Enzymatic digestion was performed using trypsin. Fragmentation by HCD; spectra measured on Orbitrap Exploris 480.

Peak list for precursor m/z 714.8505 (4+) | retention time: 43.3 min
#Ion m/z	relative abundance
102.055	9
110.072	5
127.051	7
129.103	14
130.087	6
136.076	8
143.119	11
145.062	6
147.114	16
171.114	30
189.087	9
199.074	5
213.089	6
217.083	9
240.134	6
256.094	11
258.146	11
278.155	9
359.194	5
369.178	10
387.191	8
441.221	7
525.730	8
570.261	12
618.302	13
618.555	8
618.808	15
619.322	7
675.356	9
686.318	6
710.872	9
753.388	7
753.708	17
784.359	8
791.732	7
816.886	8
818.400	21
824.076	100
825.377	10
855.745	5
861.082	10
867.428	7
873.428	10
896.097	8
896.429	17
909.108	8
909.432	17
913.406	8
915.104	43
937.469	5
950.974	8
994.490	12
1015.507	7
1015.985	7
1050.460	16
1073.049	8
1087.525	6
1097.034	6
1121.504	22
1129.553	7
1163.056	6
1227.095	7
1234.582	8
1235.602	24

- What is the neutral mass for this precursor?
  2855.373 Da [(m/z − 1.00728) × 4].

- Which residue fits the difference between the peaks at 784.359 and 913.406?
  gap=129.047; residue=glutamate (E); residue mass=129.043

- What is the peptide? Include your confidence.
  IGSEPDNGVNKLFNHLAHEVDEYMK, probability 99%

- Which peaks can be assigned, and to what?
  147.11 y1; 278.16 y2; 441.22 y3; 570.26 y4; 784.36 y6; 913.41 y7; 1050.46 y8; 525.73 y8 2+; 1121.50 y9; 1234.58 y10; 686.32 y11 2+; 816.89 y13 2+; 873.43 y14 2+; 937.47 y15 2+; 994.49 y16 2+; 1129.55 y19 2+; 753.39 y19 3+; 791.73 y20 3+; 1235.60 y21 2+; 824.08 y21 3+; 896.10 y23 3+; 915.10 y24 3+; 171.11 b2; 258.15 b3; 387.19 b4; 129.10 y1-H2O; 130.09 y1-NH3; 1227.10 y21-NH3 2+; 240.13 b3-H2O; 369.18 b4-H2O; 143.12 a2; 359.19 a4; 127.05 int GS-H2O; 145.06 int GS; 189.09 int SE-CO; 199.07 int SE-H2O; 213.09 int PD; 217.08 int SE; 102.06 E immonium; 110.07 H immonium; 136.08 Y immonium; 896.43 y23 3+ isotope

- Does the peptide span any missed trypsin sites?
  n = 1; after K11.

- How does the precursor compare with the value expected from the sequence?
  Taking 714.8460 as the calculated m/z, the error equals +6.3 ppm.